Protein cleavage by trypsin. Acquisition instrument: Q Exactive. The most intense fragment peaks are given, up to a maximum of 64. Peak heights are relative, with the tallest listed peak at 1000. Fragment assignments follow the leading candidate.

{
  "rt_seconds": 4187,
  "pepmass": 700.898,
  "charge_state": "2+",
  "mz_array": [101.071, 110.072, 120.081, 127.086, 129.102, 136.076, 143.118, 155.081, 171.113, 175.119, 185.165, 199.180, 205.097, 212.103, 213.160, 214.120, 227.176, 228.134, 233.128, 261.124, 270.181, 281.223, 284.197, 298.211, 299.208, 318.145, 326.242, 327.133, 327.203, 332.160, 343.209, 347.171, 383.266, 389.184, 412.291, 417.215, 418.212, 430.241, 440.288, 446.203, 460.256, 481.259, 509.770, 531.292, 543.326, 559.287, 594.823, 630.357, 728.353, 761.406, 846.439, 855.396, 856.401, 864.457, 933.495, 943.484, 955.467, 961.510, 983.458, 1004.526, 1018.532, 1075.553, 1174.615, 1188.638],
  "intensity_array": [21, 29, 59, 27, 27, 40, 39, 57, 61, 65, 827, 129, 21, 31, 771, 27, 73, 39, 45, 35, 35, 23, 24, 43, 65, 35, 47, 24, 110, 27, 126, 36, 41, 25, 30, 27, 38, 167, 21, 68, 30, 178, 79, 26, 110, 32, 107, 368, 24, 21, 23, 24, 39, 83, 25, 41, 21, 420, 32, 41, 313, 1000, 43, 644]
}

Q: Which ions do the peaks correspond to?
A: y1+ 175.119, y3+ 343.209, y4+ 430.241, y5+ 543.326, y6+ 630.357, y8+ 864.457, y9+ 961.510, y9++ 481.259, y10+ 1018.532, y10++ 509.770, y11+ 1075.553, y12+ 1188.638, y12++ 594.823, b2+ 213.160, b3+ 326.242, b4+ 383.266, b5+ 440.288, y8-H2O+ 846.439, a2+ 185.165, a5+ 412.291, internal GP-CO 127.086, internal IG-CO 143.118, internal GP 155.081, internal IG 171.113, internal II-CO 199.180, internal GGP 212.103, internal II 227.176, internal IGG 228.134, internal PY-CO 233.128, internal PY 261.124, internal IIG 284.197, internal GPY 318.145, internal PYA 332.160, internal GPYA 389.184, Y immonium 136.076

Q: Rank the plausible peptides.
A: VIIGGPYASLSPAR, probability 0.99

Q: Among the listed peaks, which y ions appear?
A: y1, y3, y4, y5, y6, y8, y9, y10, y11 and y12.

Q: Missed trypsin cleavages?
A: Count: 0.

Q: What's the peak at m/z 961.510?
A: Peak m/z 961.510 -> y9+: the last 9 residues (PYASLSPAR), charge 1+.

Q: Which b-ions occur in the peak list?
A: b2, b3, b4 and b5.